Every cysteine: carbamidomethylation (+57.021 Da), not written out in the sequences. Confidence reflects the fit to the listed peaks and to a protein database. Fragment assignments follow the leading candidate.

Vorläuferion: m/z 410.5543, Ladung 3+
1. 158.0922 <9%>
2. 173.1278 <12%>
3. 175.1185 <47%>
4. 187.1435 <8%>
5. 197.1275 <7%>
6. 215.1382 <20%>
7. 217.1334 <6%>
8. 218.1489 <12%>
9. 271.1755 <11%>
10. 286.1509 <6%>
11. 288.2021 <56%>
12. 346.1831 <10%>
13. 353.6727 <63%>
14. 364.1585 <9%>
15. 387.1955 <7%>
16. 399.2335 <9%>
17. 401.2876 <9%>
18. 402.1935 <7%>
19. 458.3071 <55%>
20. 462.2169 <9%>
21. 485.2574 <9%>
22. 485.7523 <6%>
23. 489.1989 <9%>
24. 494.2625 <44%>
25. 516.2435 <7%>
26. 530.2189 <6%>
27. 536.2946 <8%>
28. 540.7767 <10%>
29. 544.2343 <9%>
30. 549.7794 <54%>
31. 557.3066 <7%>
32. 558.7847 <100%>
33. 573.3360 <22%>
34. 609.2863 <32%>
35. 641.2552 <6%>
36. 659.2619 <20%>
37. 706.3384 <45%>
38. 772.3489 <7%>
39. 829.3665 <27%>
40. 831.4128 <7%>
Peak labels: 175.1185 y1+, 288.2021 y2+, 573.3360 y5+, 831.4128 y7+, 494.2625 y8++, 558.7847 y9++, 399.2335 b3+, 158.0922 y1-NH3+, 271.1755 y2-NH3+, 485.2574 y8-H2O++, 485.7523 y8-NH3++, 549.7794 y9-H2O++, 215.1382 a2+, 286.1509 internal ER, 544.2343 internal EREE
Likeliest peptide: LEREEEGVLR
Confidence: firm, 99%
Next best: none in contention
Mods: none
Formula: C51H88N16O19
Error: -0.1 ppm
Intensity explained: 51%
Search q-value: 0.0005
Protein match: Large ribosomal subunit protein uL6c (LOC107760041, A0A1S3X1I5)
Position in protein: 89-98
Neutral mass: 1228.641 Da

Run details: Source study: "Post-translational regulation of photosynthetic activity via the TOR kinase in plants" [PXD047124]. The sample is from Nicotiana benthamiana. The study asks how TOR kinase regulates the chloroplast ppGpp synthase RSH3. Proteomic runs in Nicotiana benthamiana leaves test proximity labelling of proteins by TurboID-LST8 against a TurboID-YFP control (with or without co-expressed RSH3-GFP, 30 min or 2 h biotin). They also map phosphosites on immunoprecipitated RSH3 N-terminal region-GFP after TOR inhibition with AZD-8055 or a mock control. Conditions of this sample: material: leaf. Proteins were proteolysed with trypsin. Note that the data were acquired on Q Exactive with HCD fragmentation.